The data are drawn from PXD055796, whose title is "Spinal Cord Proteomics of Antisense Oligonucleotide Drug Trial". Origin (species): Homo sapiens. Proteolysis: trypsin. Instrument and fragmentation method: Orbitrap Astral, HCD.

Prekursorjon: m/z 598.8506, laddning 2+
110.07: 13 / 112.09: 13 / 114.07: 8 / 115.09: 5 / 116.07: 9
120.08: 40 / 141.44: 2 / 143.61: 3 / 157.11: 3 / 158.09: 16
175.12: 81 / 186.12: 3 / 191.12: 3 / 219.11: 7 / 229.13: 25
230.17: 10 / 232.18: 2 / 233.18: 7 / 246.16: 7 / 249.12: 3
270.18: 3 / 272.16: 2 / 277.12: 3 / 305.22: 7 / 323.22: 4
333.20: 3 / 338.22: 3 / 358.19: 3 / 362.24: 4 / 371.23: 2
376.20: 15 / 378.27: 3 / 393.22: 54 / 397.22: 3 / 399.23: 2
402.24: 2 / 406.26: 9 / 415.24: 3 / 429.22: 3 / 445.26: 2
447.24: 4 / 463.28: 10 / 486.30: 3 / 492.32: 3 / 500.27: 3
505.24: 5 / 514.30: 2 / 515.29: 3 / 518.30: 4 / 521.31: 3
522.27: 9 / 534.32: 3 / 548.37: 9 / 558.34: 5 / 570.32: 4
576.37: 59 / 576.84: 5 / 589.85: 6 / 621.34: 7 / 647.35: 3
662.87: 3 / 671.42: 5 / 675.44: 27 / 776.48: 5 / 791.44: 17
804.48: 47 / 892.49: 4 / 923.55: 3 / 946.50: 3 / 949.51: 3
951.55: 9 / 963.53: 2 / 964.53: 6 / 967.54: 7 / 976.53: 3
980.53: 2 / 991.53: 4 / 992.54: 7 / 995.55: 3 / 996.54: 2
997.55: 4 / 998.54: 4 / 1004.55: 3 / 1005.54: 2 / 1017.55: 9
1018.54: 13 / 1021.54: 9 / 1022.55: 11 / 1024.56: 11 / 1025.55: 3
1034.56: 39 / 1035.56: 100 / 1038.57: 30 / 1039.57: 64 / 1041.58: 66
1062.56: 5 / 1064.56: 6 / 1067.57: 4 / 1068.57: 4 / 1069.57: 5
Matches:
1. [TMTpro]-TGLVEFAR - almost certain
Modified residues: a TMTpro tag on the N-terminus; Monoisotopic mass: 1195.6886 Da; Share of listed intensity explained: 46%; Bond coverage: 7 of 7; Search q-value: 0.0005; Source protein: Bifunctional purine biosynthesis protein ATIC (ATIC, P31939); Measured neutral mass: 1195.687 Da; Order taken from the database: none
Fragment assignments: imm. R-17 = 112.09, imm. F = 120.08, y1-18 = 157.11, y1-17 = 158.09, y1 = 175.12, int FA-28 = 191.12, int FA = 219.11, y2-17 = 229.13, y2 = 246.16, int EF-28 = 249.12, int GLV = 270.18, int EF = 277.12, tag ion = 305.22, y3-17 = 376.20, a1 = 378.27, y3 = 393.22, int GLVE = 399.23, b1 = 406.26, b2 = 463.28, y4-17 = 505.24, y4 = 522.27, a3 = 548.37, b3 = 576.37, prec-18^2+ = 589.85, y5 = 621.34, b4 = 675.44, a5 = 776.48, y7 = 791.44, b5 = 804.48, a6 = 923.55, b6 = 951.55